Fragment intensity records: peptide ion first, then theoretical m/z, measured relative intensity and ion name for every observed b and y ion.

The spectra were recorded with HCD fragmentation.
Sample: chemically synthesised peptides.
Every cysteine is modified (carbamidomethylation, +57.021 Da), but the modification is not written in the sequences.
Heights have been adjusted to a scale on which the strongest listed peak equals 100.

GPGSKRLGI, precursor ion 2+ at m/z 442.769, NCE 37
mz:730.457, y:100, ion:y7
mz:414.259, y:32, ion:y8^2+
mz:155.081, y:23, ion:b2
mz:673.436, y:23, ion:y6
mz:586.404, y:14, ion:y5
mz:458.309, y:8, ion:y4
mz:365.732, y:6, ion:y7^2+
mz:212.103, y:5, ion:b3
mz:348.711, y:4, ion:b7^2+
mz:189.123, y:3, ion:y2
mz:132.102, y:2, ion:y1
mz:292.169, y:2, ion:b6^2+
mz:337.221, y:2, ion:y6^2+
mz:377.222, y:2, ion:b8^2+
mz:583.331, y:2, ion:b6
mz:827.510, y:2, ion:y8
mz:299.135, y:1, ion:b4
mz:696.415, y:1, ion:b7
mz:753.437, y:1, ion:b8

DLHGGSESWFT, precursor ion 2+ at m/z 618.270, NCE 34
mz:267.134, y:100, ion:y2
mz:783.327, y:78, ion:b8
mz:120.066, y:77, ion:y1
mz:366.177, y:61, ion:b3
mz:696.295, y:47, ion:b7
mz:969.406, y:31, ion:b9
mz:423.199, y:20, ion:b4
mz:567.252, y:19, ion:b6
mz:480.220, y:18, ion:b5
mz:229.118, y:16, ion:b2
mz:485.207, y:6, ion:b9^2+
mz:392.167, y:5, ion:b8^2+
mz:1116.474, y:3, ion:b10
mz:453.213, y:2, ion:y3

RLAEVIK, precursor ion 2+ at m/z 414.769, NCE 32
mz:569.341, y:100, ion:b5
mz:470.272, y:85, ion:b4
mz:147.113, y:48, ion:y1
mz:682.425, y:31, ion:b6
mz:260.197, y:13, ion:y2
mz:341.230, y:5, ion:b3
mz:359.265, y:2, ion:y3
mz:235.640, y:1, ion:b4^2+
mz:672.429, y:1, ion:y6

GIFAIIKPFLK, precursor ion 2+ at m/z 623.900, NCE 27
mz:538.847, y:100, ion:y9^2+
mz:745.497, y:59, ion:y6
mz:389.218, y:56, ion:b4
mz:318.181, y:43, ion:b3
mz:504.318, y:37, ion:y4
mz:858.581, y:36, ion:y7
mz:632.413, y:30, ion:y5
mz:465.313, y:28, ion:y8^2+
mz:502.302, y:27, ion:b5
mz:929.618, y:27, ion:y8
mz:1076.687, y:15, ion:y9
mz:147.113, y:14, ion:y1
mz:171.113, y:13, ion:b2
mz:429.794, y:11, ion:y7^2+
mz:615.386, y:11, ion:b6
mz:260.197, y:5, ion:y2
mz:1100.687, y:5, ion:b10
mz:987.603, y:4, ion:b9
mz:595.389, y:3, ion:y10^2+
mz:407.265, y:1, ion:y3

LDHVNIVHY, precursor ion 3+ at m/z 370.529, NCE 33
mz:319.140, y:100, ion:y2
mz:579.289, y:51, ion:b5
mz:366.177, y:44, ion:b3
mz:418.208, y:18, ion:y3
mz:465.246, y:13, ion:b4
mz:744.404, y:13, ion:y6
mz:182.081, y:12, ion:y1
mz:645.336, y:12, ion:y5
mz:498.749, y:10, ion:y8^2+
mz:441.235, y:9, ion:y7^2+
mz:531.293, y:7, ion:y4
mz:692.373, y:4, ion:b6

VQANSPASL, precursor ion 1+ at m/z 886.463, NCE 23
mz:387.224, y:100, ion:y4
mz:500.246, y:73, ion:b5
mz:659.336, y:41, ion:y7
mz:474.256, y:36, ion:y5
mz:755.368, y:29, ion:b8
mz:668.336, y:27, ion:b7
mz:588.299, y:17, ion:y6
mz:413.214, y:9, ion:b4
mz:228.134, y:8, ion:b2
mz:299.171, y:6, ion:b3
mz:787.394, y:6, ion:y8
mz:597.299, y:4, ion:b6
mz:219.134, y:1, ion:y2

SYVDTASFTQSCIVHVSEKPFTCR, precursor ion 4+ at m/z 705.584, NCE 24
mz:251.103, y:100, ion:b2
mz:824.055, y:69, ion:y21^3+
mz:857.077, y:62, ion:y22^3+
mz:728.351, y:56, ion:y18^3+
mz:752.030, y:44, ion:y19^3+
mz:785.712, y:38, ion:y20^3+
mz:974.972, y:38, ion:y16^2+
mz:860.419, y:31, ion:y14^2+
mz:699.340, y:25, ion:y17^3+
mz:1092.022, y:25, ion:y18^2+
mz:350.171, y:19, ion:b3
mz:650.317, y:19, ion:y16^3+
mz:680.346, y:19, ion:y11^2+
mz:816.903, y:19, ion:y13^2+
mz:924.448, y:19, ion:y15^2+
mz:1048.506, y:19, ion:y17^2+
mz:465.198, y:6, ion:b4
mz:566.246, y:6, ion:b5
mz:630.811, y:6, ion:y10^2+
mz:637.283, y:6, ion:b6
mz:1127.541, y:6, ion:y19^2+

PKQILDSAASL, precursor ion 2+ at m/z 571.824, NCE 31
mz:219.134, y:100, ion:y2
mz:924.515, y:59, ion:b9
mz:132.102, y:37, ion:y1
mz:853.478, y:37, ion:b8
mz:676.351, y:19, ion:y7
mz:467.298, y:18, ion:b4
mz:580.382, y:18, ion:b5
mz:226.155, y:17, ion:b2
mz:1011.547, y:16, ion:b10
mz:695.409, y:14, ion:b6
mz:354.214, y:13, ion:b3
mz:506.277, y:9, ion:b10^2+
mz:782.441, y:9, ion:b7
mz:290.171, y:7, ion:y3
mz:427.243, y:7, ion:b8^2+
mz:462.761, y:4, ion:b9^2+

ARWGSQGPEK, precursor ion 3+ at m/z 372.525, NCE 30
mz:430.230, y:100, ion:y4
mz:147.113, y:62, ion:y1
mz:471.246, y:58, ion:b4
mz:373.208, y:43, ion:y3
mz:558.278, y:43, ion:b5
mz:228.146, y:30, ion:b2
mz:187.108, y:15, ion:y3^2+
mz:372.183, y:14, ion:b7^2+
mz:276.155, y:13, ion:y2
mz:414.225, y:11, ion:b3
mz:279.643, y:10, ion:b5^2+
mz:215.618, y:7, ion:y4^2+
mz:645.320, y:6, ion:y6
mz:686.337, y:4, ion:b6
mz:743.358, y:4, ion:b7
mz:236.127, y:3, ion:b4^2+

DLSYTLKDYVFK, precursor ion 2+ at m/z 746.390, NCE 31
mz:294.181, y:100, ion:y2
mz:632.335, y:83, ion:y10^2+
mz:1013.567, y:83, ion:y8
mz:229.118, y:62, ion:b2
mz:147.113, y:52, ion:y1
mz:799.435, y:52, ion:y6
mz:912.519, y:52, ion:y7
mz:1263.662, y:49, ion:y10
mz:316.150, y:45, ion:b3
mz:556.313, y:37, ion:y4
mz:671.340, y:36, ion:y5
mz:588.819, y:35, ion:y9^2+
mz:1176.630, y:34, ion:y9
mz:936.467, y:32, ion:b8
mz:1099.531, y:31, ion:b9
mz:688.877, y:23, ion:y11^2+
mz:1198.599, y:22, ion:b10
mz:507.287, y:20, ion:y8^2+
mz:580.261, y:15, ion:b5
mz:393.250, y:12, ion:y3
mz:693.345, y:7, ion:b6
mz:821.440, y:5, ion:b7
mz:456.763, y:4, ion:y7^2+
mz:479.214, y:4, ion:b4
mz:1345.667, y:1, ion:b11

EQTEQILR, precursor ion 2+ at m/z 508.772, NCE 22
mz:759.436, y:100, ion:y6
mz:529.346, y:76, ion:y4
mz:288.203, y:67, ion:y2
mz:401.287, y:52, ion:y3
mz:175.119, y:48, ion:y1
mz:658.388, y:44, ion:y5
mz:380.222, y:30, ion:y6^2+
mz:258.108, y:29, ion:b2
mz:359.156, y:10, ion:b3
mz:444.251, y:4, ion:y7^2+
mz:488.199, y:2, ion:b4
mz:729.341, y:2, ion:b6
mz:842.425, y:2, ion:b7
mz:329.698, y:1, ion:y5^2+